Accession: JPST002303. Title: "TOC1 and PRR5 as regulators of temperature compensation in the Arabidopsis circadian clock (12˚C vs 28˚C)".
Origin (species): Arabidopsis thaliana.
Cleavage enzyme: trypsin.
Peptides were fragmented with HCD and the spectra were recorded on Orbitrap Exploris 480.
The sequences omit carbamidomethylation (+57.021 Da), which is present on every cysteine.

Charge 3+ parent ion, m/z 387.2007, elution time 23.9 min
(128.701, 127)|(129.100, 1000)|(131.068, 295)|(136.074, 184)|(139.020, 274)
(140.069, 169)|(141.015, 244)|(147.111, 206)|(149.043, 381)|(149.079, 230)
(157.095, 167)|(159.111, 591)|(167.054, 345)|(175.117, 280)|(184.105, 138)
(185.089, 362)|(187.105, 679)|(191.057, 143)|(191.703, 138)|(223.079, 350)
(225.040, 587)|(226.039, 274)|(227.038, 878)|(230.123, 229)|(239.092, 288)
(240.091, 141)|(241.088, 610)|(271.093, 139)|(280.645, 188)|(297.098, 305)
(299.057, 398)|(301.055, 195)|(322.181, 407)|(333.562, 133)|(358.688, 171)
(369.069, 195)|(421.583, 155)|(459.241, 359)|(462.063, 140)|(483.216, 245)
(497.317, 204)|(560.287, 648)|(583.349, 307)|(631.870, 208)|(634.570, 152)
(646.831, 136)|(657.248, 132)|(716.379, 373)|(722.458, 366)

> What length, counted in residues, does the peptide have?
Residue count: 10.

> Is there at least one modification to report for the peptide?
The answer is no.

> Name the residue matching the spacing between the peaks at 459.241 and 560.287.
Here the gap is 101.046, a match for threonine (T) with its residue mass of 101.048.

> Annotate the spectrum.
ion	m/z
y1 +R	175.12
y2 +F	322.18
y3 +H	459.24
y3++	230.12
y4 +T	560.29
y4++	280.65
y6 +GV	716.38
y6++	358.69
b5-H2O	483.22

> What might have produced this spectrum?
QTDVGVTHFR (99%)

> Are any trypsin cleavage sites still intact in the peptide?
No site was missed.